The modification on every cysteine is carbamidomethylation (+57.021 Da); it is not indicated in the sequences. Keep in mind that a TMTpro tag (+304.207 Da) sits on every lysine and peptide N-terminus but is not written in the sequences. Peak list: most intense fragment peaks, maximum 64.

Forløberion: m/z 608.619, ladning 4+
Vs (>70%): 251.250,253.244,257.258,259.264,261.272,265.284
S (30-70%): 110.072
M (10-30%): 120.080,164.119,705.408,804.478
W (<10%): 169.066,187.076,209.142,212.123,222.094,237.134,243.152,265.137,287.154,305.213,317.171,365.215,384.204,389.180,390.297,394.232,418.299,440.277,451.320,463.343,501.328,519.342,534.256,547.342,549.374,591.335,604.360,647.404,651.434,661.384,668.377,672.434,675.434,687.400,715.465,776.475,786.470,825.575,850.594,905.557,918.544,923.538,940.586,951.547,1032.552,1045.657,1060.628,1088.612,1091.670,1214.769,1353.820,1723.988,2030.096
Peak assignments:
  451.320 y_1
  672.434 y_6²⁺
  418.299 b_1
  547.342 b_2
  604.360 b_3
  705.408 b_4
  804.478 b_5
  951.547 b_6
  1088.612 b_7
  905.557 y_10-H2O²⁺
  687.400 b_4-H2O
  786.470 b_5-H2O
  519.342 a_2
  110.072 imm. H
  120.080 imm. F
  305.213 cleaved tag
Match: IEGTVFHVFDKVK [0.99]
Modified residues: only the fixed ones; Formula: C96[13C]21H186N20[15N]6O28; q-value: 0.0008; Measured neutral mass: 2430.447 Da; Stretches of unproven order: V8-V12

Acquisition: Sampled organism(s): Cricetulus griseus. Conditions of this sample: run type: fraction series; strain: CHO-K1 GS; material: cells; extract: tryptic peptides, high pH reversed-phase fraction; fraction: fraction 4. The protein sample was treated with trypsin for digestion. Acquired on timsTOF Pro.